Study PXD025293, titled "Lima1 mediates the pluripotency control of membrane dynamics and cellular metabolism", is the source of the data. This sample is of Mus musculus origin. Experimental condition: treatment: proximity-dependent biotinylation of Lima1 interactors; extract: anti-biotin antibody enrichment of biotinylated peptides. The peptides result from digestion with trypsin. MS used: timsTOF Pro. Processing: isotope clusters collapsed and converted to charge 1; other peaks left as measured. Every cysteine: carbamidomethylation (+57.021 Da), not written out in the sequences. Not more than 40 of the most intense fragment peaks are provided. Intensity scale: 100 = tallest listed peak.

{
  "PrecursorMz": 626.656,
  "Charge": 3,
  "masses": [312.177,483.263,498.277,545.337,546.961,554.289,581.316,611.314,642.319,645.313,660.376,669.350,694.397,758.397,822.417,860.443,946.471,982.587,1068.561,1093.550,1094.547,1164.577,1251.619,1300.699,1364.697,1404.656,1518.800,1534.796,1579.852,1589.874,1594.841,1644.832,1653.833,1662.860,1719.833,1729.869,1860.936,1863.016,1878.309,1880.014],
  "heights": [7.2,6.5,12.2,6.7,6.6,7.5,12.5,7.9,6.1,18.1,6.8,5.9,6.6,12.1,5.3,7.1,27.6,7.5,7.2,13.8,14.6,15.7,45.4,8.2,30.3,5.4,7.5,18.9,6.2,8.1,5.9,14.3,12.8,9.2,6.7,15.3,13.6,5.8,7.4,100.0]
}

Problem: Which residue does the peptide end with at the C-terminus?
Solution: Arginine, written R.

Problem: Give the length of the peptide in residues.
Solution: The peptide has 17 residues.

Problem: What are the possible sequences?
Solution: NTQGIISAFSTIM[Oxidation]SVHR - 0.99

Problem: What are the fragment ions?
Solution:
y2 312.177
y4 498.277
y5 645.313
y6 758.397
y8 946.471
y9 1093.550
y10 1164.577
y11 1251.619
y12 1364.697
y14 1534.796
y15 1662.860
y5-CH4SO 581.316
y6-CH4SO 694.397
y12-CH4SO 1300.699
y15-H2O 1644.832
y9+i 1094.547

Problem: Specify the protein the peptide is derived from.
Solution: ATP synthase peripheral stalk subunit OSCP, mitochondrial (Atp5po, Q9DB20), residues 120 to 136.